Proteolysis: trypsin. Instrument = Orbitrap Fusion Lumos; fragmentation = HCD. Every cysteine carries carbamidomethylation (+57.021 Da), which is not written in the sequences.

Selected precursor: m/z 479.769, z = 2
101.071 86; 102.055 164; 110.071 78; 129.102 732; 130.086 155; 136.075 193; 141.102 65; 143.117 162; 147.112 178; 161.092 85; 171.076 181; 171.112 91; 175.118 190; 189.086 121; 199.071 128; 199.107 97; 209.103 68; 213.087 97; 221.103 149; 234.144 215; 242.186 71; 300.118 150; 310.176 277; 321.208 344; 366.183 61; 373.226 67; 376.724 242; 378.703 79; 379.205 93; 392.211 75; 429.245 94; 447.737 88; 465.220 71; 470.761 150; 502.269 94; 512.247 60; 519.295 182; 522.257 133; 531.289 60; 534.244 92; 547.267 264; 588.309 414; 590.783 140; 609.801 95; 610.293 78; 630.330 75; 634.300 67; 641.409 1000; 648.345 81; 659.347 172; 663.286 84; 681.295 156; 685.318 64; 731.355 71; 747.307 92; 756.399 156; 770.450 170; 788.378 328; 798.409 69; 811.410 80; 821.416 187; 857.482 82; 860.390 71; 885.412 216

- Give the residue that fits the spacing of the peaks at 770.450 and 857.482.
  The peaks are 87.032 apart, matching serine (S) with residue mass 87.032.

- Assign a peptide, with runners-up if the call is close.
    TSEPQLKR (98%)

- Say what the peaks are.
  101.071 (immonium Q), 102.055 (immonium E), 161.092 (a2), 171.076 (b2-H2O), 175.118 (y1), 189.086 (b2), 300.118 (b3-H2O), 321.208 (y5++), 376.724 (y6-H2O++), 429.245 (y7++), 470.761 (precursor-H2O++), 641.409 (y5), 770.450 (y6), 857.482 (y7)

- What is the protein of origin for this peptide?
  Uncharacterized protein C11orf98 (C11orf98, E9PRG8), residues 97 to 104.

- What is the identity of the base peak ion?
  That peak, m/z 641.409, is y5: the last 5 residues (PQLKR), charge 1+.

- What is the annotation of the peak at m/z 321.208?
  The ion at m/z 321.208 is y5++, corresponding to the last 5 residues (PQLKR), charge 2+.

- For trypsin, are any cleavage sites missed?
  1 missed: after K7.